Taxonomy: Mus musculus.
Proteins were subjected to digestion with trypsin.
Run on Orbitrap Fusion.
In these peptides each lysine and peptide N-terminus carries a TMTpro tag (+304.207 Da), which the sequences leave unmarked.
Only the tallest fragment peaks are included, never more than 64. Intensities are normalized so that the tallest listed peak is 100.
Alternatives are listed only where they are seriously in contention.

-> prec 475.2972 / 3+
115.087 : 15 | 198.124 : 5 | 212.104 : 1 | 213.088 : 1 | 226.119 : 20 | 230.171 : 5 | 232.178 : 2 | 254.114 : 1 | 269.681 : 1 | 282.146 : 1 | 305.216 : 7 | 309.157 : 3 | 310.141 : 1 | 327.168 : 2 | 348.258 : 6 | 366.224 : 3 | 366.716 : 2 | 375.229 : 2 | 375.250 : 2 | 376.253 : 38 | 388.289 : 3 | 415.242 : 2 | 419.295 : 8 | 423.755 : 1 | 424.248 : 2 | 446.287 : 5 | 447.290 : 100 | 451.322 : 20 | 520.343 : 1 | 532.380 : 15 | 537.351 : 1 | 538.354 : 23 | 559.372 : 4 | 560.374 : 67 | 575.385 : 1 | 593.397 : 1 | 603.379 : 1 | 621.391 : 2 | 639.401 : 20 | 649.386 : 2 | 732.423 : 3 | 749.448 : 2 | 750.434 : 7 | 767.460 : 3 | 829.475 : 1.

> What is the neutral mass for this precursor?
M = (m/z − 1.00728) × 3 = 1422.870 Da.

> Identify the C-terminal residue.
It is lysine (K).

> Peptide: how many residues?
Length: 8 residues.

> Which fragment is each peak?
451.322 -> y(1), 538.354 -> y(2), 269.681 -> y(2)++, 639.401 -> y(3), 767.460 -> y(4), 376.253 -> b(1), 447.290 -> b(2), 560.374 -> b(3), 520.343 -> y(2)-H2O, 621.391 -> y(3)-H2O, 749.448 -> y(4)-H2O, 750.434 -> y(4)-NH3, 375.229 -> y(4)-H2O++, 423.755 -> y(5)-H2O++, 424.248 -> y(5)-NH3++, 348.258 -> a(1), 419.295 -> a(2), 532.380 -> a(3), 198.124 -> int PQ-CO, 226.119 -> int PQ, 309.157 -> int PQT-H2O, 327.168 -> int PQT, 305.216 -> intact tag

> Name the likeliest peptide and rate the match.
AALPQTSK
Certainty: 0.99

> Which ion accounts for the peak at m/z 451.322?
The signal at m/z 451.322 is annotated y(1): the last residue (K), charge 1+.

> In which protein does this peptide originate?
Proline rich 36 (Prr36, E9PV26), residues 68 to 75.